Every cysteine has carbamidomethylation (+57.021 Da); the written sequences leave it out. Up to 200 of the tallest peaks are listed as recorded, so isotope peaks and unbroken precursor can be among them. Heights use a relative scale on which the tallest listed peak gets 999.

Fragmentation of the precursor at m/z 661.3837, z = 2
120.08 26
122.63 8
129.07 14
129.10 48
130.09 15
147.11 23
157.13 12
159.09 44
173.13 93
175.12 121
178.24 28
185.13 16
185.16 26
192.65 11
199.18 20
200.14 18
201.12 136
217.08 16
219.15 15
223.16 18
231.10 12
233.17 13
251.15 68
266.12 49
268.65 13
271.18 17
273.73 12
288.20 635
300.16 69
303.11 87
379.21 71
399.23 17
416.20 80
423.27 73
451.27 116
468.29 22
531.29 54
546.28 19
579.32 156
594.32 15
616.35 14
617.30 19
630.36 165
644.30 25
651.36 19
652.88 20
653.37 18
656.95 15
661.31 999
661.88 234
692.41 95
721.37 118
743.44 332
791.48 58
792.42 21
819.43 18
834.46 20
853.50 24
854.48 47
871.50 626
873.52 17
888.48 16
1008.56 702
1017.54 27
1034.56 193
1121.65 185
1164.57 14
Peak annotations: y1 at 175.12, y2 at 288.20, y4 at 531.29, y5 at 630.36, y6 at 743.44, y7 at 871.50, y8 at 1008.56, y9 at 1121.65, b2 at 201.12, b4 at 451.27, b5 at 579.32, b6 at 692.41, b7 at 791.48, b9 at 1034.56, y2-NH3 at 271.18, y7-H2O at 853.50, y7-NH3 at 854.48, b9-NH3 at 1017.54, a2 at 173.13, a4 at 423.27, parent-NH3++ at 652.88, internal LH-CO at 223.16, internal LH at 251.15, internal HQ at 266.12, internal LHQ at 379.21, parent-NH3++ M+1 at 653.37
Top candidate: SLLHQIVQDIR, high
PTMs: none
Mass error: +1.1 ppm
Backbone bonds with an ion: 8 of 10
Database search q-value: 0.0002
Organism: Trichoplusia ni
Precursor neutral mass: 1320.753 Da
Stretches of unproven order: S1-L2, Q8-D9

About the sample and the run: The study's record names Spodoptera frugiperda and Trichoplusia ni. Recorded for this sample: strain: High Five; material: cells; extract: tryptic peptides, high pH reversed-phase prefractionated; method: MaxQuant Andromeda peak list, HCD FTMS. The digesting enzyme was trypsin. Fragment m/z values are singly charged equivalents where a charge could be assigned, and as recorded otherwise.